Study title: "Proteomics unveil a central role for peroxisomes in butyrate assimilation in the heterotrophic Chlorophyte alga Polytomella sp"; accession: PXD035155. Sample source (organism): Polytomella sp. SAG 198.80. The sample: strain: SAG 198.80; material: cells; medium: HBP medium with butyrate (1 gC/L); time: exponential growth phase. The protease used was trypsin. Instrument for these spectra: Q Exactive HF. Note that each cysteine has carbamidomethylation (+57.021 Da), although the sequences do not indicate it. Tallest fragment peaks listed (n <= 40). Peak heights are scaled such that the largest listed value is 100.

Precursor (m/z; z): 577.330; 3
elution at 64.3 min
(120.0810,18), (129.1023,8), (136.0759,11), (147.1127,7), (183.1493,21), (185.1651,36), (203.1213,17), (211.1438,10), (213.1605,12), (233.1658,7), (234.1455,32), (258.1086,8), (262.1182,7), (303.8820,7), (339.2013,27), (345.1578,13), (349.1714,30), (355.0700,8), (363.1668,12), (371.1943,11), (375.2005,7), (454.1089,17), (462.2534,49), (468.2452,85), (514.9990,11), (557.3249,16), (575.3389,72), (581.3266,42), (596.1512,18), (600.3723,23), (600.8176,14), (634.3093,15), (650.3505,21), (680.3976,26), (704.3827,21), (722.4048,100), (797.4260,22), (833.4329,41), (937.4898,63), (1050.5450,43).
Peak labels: y1 +K (147.1127), y2 +S (234.1455), y3 +D (349.1714), y4 +L (462.2534), y5 +L (575.3389), y6 +F (722.4048), y8 +SQ (937.4898), b2 +IV (213.1605), b6 (680.3976), y1-H2O (129.1023), y5-H2O (557.3249), y7-NH3 (833.4329), a2 (185.1651), PI-CO internal (183.1493), PI internal (211.1438), QE internal (258.1086), PIQ internal (339.2013), SQF-H2O internal (345.1578), SQF internal (363.1668), IQE internal (371.1943), PIQE internal (468.2452), PIQEL internal (581.3266), F immonium (120.0810)
Best match: IVPIQELSQFLLDSK - secure, 99%
Theoretical neutral mass: 1728.9662 Da | Explained intensity: 74% | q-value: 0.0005 | Protein match: DUF155 domain-containing protein (PPAR00522_LOCUS354, A0A7S0UN55) | Stretches of unproven order: I1-V2, P3-E6, S8-Q9